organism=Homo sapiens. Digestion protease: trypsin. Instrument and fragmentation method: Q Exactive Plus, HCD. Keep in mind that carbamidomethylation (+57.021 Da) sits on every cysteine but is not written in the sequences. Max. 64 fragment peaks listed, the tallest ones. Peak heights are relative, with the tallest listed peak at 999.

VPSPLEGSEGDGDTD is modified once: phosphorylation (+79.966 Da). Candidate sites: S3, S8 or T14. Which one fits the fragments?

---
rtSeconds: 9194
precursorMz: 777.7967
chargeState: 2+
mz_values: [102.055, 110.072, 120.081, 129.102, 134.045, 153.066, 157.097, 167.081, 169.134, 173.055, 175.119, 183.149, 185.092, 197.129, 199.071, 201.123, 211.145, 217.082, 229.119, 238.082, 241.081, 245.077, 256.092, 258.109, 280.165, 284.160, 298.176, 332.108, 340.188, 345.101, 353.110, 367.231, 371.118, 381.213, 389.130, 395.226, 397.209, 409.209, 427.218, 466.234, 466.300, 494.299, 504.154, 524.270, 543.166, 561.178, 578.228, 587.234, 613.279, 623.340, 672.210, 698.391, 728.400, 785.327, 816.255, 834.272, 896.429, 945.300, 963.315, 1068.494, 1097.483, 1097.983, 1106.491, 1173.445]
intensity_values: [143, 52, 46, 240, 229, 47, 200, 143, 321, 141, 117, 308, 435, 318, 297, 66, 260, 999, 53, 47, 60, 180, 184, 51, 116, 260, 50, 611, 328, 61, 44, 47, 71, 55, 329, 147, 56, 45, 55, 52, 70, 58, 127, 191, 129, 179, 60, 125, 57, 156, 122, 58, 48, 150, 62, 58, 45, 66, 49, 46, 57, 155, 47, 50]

The answer is T14, corresponding to VPSPLEGSEGDGDT[+79.9663]D. The assignment to T14 agrees with b9 at 896.429 and b11 at 1068.494, while the assignment to S8 does not. For b3 at 284.160, b5 at 494.299 and b6 at 623.340, T14 gives a match and placement on S3 gives none.

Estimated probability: 0.99
What each peak is: 217.082 is y2-H3PO4 | 332.108 is y3-H3PO4 | 185.092 is int PS | 389.130 is y4-H3PO4 | 340.188 is int PLE | 169.134 is a2 | 197.129 is b2 | 183.149 is int PL-CO | 284.160 is b3 | 211.145 is int PL | 134.045 is y1 | 157.097 is int PS-CO | 524.270 is int PSPLE | 561.178 is y6-H3PO4 | 623.340 is b6 | 395.226 is int PSPL | 102.055 is imm(E) | 167.081 is int PS-H2O | 173.055 is int GD | 504.154 is y5-H3PO4 | 280.165 is int SPL-H2O | 466.300 is a5 | 834.272 is y9-H3PO4 | 494.299 is b5 | 613.279 is int PLEGSE | 397.209 is int PLEG | 381.213 is b4 | 427.218 is int SPLE | 1173.445 is y12-H3PO4 | 298.176 is int SPL | 963.315 is y10-H3PO4 | 1068.494 is b11 | 896.429 is b9